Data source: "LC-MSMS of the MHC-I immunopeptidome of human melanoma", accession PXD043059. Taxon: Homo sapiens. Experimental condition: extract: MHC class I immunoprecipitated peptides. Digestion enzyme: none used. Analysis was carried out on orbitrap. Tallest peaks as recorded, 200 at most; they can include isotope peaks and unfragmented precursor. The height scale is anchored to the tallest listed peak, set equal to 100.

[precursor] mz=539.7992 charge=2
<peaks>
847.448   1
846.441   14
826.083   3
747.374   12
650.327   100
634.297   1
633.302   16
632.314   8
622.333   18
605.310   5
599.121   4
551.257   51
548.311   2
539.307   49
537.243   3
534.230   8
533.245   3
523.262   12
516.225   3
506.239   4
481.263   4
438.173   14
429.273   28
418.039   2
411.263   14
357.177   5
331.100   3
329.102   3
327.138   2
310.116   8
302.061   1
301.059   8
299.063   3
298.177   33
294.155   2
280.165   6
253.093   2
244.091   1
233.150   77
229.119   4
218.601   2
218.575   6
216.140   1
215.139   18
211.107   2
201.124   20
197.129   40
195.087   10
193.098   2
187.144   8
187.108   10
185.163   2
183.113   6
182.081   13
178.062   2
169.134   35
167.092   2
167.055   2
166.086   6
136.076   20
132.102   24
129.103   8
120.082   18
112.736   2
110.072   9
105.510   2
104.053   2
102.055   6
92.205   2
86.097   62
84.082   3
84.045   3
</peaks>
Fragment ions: 132.102 (y1+ +L) | 233.150 (y2+ +T) | 429.273 (y4+ +PV) | 195.087 (b2+ +GH) | 310.116 (b3+ +D) | 438.173 (b4+ +Q) | 551.257 (b5+ +L) | 650.327 (b6+ +V) | 747.374 (b7+ +P) | 846.441 (b8+ +V) | 215.139 (y2-H2O+) | 411.263 (y4-H2O+) | 533.245 (b5-H2O+) | 534.230 (b5-NH3+) | 632.314 (b6-H2O+) | 633.302 (b6-NH3+) | 167.092 (a2+) | 523.262 (a5+) | 622.333 (a6+) | 169.134 (int. VP-CO) | 183.113 (int. VT-H2O) | 197.129 (int. VP) | 201.124 (int. VT) | 244.091 (int. DQ) | 253.093 (int. HD) | 280.165 (int. PVT-H2O) | 298.177 (int. PVT) | 357.177 (int. DQL) | 84.045 (imm(Q-NH3)) | 86.097 (imm(L/I)) | 110.072 (imm(H)) | 847.448 (b8+ iso1)
Proposed peptides:
* GHDQLVPVTL 99%
Modifications: none | Elemental formula: C48H79N13O15 | Calculated mass: 1077.5819 Da | Precursor error: +1.8 ppm | Bonds covered: 8 of 9 | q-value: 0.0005 | Precursor neutral mass: 1077.584 Da | Residues whose order the peaks leave open: G1-H2